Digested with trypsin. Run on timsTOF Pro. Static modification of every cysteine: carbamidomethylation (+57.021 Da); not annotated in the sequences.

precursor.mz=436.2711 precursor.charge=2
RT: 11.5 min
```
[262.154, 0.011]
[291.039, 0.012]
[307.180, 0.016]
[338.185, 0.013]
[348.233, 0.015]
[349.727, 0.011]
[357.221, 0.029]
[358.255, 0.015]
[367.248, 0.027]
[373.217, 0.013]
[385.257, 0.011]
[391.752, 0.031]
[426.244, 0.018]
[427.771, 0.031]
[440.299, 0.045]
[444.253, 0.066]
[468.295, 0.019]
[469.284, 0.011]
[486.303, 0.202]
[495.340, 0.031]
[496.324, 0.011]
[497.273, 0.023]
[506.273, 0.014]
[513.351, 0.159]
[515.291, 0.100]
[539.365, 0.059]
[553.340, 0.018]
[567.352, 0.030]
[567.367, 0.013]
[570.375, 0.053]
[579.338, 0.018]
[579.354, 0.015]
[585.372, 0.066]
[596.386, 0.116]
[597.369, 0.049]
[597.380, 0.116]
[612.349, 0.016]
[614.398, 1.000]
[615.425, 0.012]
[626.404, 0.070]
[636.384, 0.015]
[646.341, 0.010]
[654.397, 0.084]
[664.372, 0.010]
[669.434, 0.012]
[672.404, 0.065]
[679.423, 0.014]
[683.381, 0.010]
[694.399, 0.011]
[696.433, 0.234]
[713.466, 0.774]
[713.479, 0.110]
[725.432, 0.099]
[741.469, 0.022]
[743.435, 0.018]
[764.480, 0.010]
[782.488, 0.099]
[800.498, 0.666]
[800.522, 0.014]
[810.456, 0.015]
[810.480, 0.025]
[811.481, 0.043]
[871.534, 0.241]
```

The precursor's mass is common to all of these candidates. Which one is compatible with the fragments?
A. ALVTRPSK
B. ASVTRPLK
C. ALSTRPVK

B, i.e. ASVTRPLK.

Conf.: 0.99
Annotated peaks: y4 (513.351), y5 (614.398), y6 (713.466), y7 (800.498), b5 (515.291), b6 (612.349), b7 (725.432), y4-H2O (495.340), y4-NH3 (496.324), y5-H2O (596.386), y5-NH3 (597.369), y6-NH3 (696.433), y6-H2O++ (348.233), y7-H2O (782.488), precursor (871.534), int(VTR) (357.221), int(RPL) (367.248), int(SVTR) (444.253), int(TRPL) (468.295)